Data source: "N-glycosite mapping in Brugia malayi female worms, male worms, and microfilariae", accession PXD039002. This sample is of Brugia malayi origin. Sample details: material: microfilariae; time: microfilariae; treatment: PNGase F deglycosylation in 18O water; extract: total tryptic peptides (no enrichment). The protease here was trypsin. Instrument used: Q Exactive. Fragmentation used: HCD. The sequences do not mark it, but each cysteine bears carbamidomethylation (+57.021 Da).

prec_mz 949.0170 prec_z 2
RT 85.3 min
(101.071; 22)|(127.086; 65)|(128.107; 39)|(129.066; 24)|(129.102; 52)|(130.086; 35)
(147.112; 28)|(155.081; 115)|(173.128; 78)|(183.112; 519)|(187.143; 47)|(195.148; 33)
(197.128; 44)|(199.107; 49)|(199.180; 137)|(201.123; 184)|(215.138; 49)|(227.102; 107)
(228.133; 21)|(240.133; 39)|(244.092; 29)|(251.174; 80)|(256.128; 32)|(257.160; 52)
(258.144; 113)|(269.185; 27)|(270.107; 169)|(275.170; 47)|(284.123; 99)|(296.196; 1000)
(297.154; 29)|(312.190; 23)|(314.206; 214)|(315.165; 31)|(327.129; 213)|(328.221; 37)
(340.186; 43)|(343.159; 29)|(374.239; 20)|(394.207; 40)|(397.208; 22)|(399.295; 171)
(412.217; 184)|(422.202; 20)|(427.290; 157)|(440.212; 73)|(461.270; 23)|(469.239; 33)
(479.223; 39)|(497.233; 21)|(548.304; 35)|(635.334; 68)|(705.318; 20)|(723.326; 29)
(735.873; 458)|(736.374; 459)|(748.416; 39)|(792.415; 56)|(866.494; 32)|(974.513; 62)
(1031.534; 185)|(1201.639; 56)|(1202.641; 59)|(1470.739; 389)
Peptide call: VTLIPGDGIGPEISSSVQK
Chance of being right: 99%
Also possible: none
Modifications: none
Chemical formula: C83H141N21O29
Theoretical neutral mass: 1896.0204 Da
Intensity explained: 88%
Bond coverage: 13 of 18
Residues whose order the peaks leave open: V1-T2, P5-D7, G8-I9, P11-E12
Fragment annotation: 101.071 is immonium Q | 127.086 is internal PG-CO | 129.102 is y1-H2O | 130.086 is y1-NH3 | 147.112 is y1 | 155.081 is internal PG | 173.128 is a2 | 183.112 is b2-H2O | 187.143 is internal TL-CO | 197.128 is internal TL-H2O | 199.107 is internal PE-CO | 201.123 is b2 | 215.138 is internal TL | 227.102 is internal PE | 228.133 is internal VQ | 257.160 is y2-H2O | 258.144 is y2-NH3 | 270.107 is internal PGD | 275.170 is y2 | 284.123 is internal GPE | 296.196 is b3-H2O | 297.154 is internal SVQ-H2O | 314.206 is b3 | 315.165 is internal SVQ | 327.129 is internal PGDG | 328.221 is internal TLI | 340.186 is internal PEI | 343.159 is internal GDGI | 374.239 is y3 | 397.208 is internal IGPE | 399.295 is a4 | 427.290 is b4 | 440.212 is internal PGDGI | 461.270 is y4 | 497.233 is internal PGDGIG | 548.304 is y5 | 635.334 is y6 | 735.873 is y15(2+) | 736.374 is y15(2+)+i | 748.416 is y7 | 792.415 is y16(2+) | 866.494 is b9 | 974.513 is y9 | 1031.534 is y10 | 1201.639 is y12 | 1202.641 is y12+i | 1470.739 is y15